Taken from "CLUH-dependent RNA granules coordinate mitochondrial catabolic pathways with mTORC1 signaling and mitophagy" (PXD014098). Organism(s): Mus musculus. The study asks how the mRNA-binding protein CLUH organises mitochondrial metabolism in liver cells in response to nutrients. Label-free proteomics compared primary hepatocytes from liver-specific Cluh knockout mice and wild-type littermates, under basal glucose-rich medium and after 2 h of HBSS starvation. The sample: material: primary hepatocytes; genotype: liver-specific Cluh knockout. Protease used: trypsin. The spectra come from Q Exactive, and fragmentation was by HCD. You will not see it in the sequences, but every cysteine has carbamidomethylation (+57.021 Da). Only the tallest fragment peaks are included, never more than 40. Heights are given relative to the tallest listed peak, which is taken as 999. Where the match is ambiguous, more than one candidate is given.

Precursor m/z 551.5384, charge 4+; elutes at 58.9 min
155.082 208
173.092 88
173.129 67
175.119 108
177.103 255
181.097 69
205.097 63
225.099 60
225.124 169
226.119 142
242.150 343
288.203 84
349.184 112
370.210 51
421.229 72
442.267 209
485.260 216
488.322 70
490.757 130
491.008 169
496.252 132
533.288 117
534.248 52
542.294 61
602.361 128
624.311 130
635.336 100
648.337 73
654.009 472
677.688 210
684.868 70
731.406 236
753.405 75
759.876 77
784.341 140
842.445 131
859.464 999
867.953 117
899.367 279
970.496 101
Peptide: ATAPQTQHVSPMRQVEPPTK 90%
Modifications: none | Molecular formula: C94H155N29O30S | Mass error: +1.3 ppm | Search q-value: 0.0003 | Precursor neutral mass: 2202.124 Da | Order taken from the database: A1-T2, P4-Q5, T6-Q7, S10-E16, P17-K20
Assignments: 155.082 is b2-H2O | 173.092 is b2 | 226.119 is b3-H2O | 442.267 is y4 | 490.757 is y17^4+ | 491.008 is y17^4+ isotope | 635.336 is y11^2+ | 654.009 is y17^3+ | 677.688 is y18^3+ | 684.868 is y12^2+ | 753.405 is y13^2+ | 867.953 is y15^2+
Probably mixed in: GFDCQFSSR, 2+, precursor 552.23. Ions: 175.119 is y1 | 205.097 is b2 | 349.184 is y3 | 496.252 is y4 | 624.311 is y5 | 784.341 is y6 | 899.367 is y7